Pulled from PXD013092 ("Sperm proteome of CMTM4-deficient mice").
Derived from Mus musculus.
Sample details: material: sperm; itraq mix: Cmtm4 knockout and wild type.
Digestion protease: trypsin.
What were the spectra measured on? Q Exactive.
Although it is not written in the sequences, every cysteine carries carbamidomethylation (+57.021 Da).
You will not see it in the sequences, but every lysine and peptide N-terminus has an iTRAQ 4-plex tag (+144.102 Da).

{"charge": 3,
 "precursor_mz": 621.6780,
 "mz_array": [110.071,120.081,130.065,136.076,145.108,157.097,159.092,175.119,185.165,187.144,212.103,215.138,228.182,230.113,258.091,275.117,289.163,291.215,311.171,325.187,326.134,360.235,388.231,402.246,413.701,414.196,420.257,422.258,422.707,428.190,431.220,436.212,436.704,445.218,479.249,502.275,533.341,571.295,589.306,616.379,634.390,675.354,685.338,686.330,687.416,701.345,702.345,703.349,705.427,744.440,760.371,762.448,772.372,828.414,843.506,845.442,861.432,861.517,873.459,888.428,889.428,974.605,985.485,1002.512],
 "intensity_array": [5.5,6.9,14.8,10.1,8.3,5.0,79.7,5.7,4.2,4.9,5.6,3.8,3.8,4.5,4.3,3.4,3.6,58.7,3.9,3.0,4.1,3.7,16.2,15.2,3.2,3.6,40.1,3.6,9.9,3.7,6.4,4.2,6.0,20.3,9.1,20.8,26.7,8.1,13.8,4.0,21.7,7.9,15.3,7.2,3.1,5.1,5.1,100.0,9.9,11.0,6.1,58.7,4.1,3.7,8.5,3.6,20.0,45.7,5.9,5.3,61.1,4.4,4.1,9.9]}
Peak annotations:
b6: 703.349
Imm-W: 159.092
b7: 889.428
y1: 291.215
y6: 762.448
y7: 861.517
y2: 420.257
y3: 533.341
y4: 634.390
b4: 502.275
a7: 861.432
b3: 388.231
b6-H2O: 685.338
y2-H2O: 402.246
b5: 589.306
y6-H2O: 744.440
b8: 1002.512
y5: 705.427
y7-H2O: 843.506
intact tag: 145.108
b5-H2O: 571.295
a6: 675.354
internal GAT-H2O: 212.103
internal VG: 157.097
internal TL-CO: 187.144
internal GAT: 230.113
y8: 974.605
b8-NH3: 985.485
y4-H2O: 616.379
internal TL: 215.138
a3: 360.235
y7-H2O 2+: 422.258
b2: 289.163
y5-H2O: 687.416
Rank 1: GSVNSNWIVGATLEK (confident)
Modified residues: only the fixed ones; Molecular formula: C77[13C]6H135N21[15N]2O25; Calculated mass: 1862.0141 Da; Matched intensity: 80%; Taxon: Mus musculus; Neutral mass: 1862.012 Da